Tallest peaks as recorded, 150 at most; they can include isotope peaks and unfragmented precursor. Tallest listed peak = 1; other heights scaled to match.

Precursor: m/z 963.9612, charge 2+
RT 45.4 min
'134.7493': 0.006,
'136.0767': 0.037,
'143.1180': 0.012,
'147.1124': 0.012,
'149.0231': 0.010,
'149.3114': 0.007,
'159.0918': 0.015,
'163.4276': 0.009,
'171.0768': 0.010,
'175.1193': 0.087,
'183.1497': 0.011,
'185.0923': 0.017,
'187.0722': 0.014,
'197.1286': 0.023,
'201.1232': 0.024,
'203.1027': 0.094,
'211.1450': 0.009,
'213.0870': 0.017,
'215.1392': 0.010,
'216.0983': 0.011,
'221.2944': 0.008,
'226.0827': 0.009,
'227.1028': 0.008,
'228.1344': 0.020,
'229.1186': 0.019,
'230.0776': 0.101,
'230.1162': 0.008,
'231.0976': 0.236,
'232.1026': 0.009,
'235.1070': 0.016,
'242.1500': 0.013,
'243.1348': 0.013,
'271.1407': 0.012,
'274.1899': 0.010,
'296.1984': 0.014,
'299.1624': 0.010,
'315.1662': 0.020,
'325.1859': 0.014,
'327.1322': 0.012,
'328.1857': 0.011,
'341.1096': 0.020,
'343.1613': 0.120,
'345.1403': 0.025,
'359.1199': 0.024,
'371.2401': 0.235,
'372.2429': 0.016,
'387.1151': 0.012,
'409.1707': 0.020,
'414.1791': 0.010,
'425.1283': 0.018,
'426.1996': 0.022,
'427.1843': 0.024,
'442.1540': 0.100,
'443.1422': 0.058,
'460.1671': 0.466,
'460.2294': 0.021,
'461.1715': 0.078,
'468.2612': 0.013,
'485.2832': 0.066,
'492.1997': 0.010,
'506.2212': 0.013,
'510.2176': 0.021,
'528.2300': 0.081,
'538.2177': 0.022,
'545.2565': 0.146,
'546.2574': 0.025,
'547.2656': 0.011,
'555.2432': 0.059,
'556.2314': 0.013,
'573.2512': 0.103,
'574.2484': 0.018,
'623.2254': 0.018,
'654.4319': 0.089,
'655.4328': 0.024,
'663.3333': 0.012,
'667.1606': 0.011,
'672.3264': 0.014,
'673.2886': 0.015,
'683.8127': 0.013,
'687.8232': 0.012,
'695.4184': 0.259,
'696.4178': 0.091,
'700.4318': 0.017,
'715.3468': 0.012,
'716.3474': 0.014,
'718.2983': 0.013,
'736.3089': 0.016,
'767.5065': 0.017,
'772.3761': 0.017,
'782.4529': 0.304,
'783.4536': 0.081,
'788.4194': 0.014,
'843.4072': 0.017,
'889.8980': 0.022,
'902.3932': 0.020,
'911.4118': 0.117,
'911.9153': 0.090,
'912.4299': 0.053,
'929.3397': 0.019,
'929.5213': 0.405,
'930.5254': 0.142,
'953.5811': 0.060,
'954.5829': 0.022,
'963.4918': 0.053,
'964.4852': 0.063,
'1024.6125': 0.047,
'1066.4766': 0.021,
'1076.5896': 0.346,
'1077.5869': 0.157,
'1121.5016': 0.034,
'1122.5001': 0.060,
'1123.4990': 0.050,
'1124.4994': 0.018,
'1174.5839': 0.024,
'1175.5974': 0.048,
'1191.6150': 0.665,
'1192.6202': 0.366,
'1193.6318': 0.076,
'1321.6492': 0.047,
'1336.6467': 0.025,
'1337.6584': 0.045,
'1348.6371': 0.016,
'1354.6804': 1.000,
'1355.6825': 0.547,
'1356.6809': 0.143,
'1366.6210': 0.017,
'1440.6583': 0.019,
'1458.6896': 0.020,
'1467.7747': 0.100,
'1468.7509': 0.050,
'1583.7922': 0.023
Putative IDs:
1) TENDIYN(deam)FFSPLNPVR: 99%
PTMs: deamidation on N7
Calculated monoisotopic mass: 1925.9159 Da
Error: -4.2 ppm
Matched intensity: 79%
Order not shown by the fragments: T1-E2, P11-L12
Fragment matches: [(175.1193, "y1"), (274.1899, "y2"), (371.2401, "y3"), (485.2832, "y4"), (695.4184, "y6"), (782.4529, "y7"), (929.5213, "y8"), (1076.5896, "y9"), (1191.6150, "y10"), (1354.6804, "y11"), (1467.7747, "y12"), (231.0976, "b2"), (345.1403, "b3"), (460.1671, "b4"), (573.2512, "b5"), (736.3089, "b6"), (468.2612, "y4-NH3"), (1174.5839, "y10-NH3"), (1337.6584, "y11-NH3"), (213.0870, "b2-H2O"), (327.1322, "b3-H2O"), (442.1540, "b4-H2O"), (443.1422, "b4-NH3"), (555.2432, "b5-H2O"), (718.2983, "b6-H2O"), (203.1027, "a2"), (545.2565, "a5"), (183.1497, "int(PL-CO)"), (185.0923, "int(SP)"), (197.1286, "int(PV)"), (201.1232, "int(DI-CO)"), (211.1450, "int(PL)"), (228.1344, "int(LN)"), (229.1186, "int(DI)"), (230.0776, "int(ND)"), (235.1070, "int(FS)"), (325.1859, "int(PLN)"), (341.1096, "int(END-H2O)"), (343.1613, "int(NDI)"), (359.1199, "int(END)"), (506.2212, "int(NDIY)"), (136.0767, "imm. Y"), (232.1026, "b2 13C"), (372.2429, "y3 13C"), (461.1715, "b4 13C"), (546.2574, "a5 13C"), (547.2656, "a5 13C2"), (696.4178, "y6 13C"), (783.4536, "y7 13C"), (930.5254, "y8 13C"), (1077.5869, "y9 13C"), (1192.6202, "y10 13C"), (1193.6318, "y10 13C2"), (1355.6825, "y11 13C"), (1356.6809, "y11 13C2")]

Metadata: The sample comes from Homo sapiens. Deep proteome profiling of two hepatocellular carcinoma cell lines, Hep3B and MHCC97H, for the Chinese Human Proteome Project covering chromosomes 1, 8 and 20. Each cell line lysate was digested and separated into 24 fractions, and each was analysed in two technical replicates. Experimental condition: run type: fraction series; strain: Hep3B; material: cells; health: hepatocellular carcinoma; method: Q Exactive, data-dependent LC-MS/MS; fraction: fraction 9. The fragments were produced by HCD.